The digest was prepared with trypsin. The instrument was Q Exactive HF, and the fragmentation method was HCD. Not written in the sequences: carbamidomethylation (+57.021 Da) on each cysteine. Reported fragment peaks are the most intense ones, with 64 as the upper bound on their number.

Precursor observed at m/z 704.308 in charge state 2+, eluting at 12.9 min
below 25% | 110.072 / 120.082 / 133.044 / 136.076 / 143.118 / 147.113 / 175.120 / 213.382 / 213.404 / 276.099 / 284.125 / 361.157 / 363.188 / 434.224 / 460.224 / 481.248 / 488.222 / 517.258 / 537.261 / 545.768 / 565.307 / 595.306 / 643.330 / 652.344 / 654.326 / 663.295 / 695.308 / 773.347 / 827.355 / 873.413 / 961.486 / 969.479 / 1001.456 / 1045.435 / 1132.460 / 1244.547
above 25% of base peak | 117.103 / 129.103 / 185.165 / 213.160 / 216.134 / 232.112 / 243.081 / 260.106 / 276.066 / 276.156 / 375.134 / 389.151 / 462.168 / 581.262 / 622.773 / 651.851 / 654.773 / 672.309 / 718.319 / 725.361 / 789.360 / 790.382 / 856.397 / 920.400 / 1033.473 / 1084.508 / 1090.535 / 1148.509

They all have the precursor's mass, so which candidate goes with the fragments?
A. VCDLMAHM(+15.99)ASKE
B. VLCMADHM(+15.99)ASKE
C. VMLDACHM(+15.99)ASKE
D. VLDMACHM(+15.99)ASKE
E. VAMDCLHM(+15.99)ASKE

A, peptide VCDLMAHM(+15.99)ASKE. Matches (b and y ions) = 16 for A, 10 for B, 9 for C, 10 for D and 9 for E.

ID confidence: secure
Fragment assignments: 110.072 Imm-H; 133.044 Imm-C(cam); 232.112 a2; 260.106 b2; 276.156 y2; 363.188 y3; 375.134 b3; 389.151 internal-CDL; 434.224 y4; 460.224 a4; 488.222 b4; 581.262 y5; 622.773 y11-64^2; 654.326 y6-64; 654.773 y11^2; 672.309 p-64^2; 695.308 p-18^2; 718.319 y6; 725.361 y7-64; 789.360 y7; 827.355 b7; 856.397 y8-64; 920.400 y8; 969.479 y9-64; 1033.473 y9; 1045.435 b9; 1084.508 y10-64; 1132.460 b10; 1148.509 y10; 1244.547 y11-64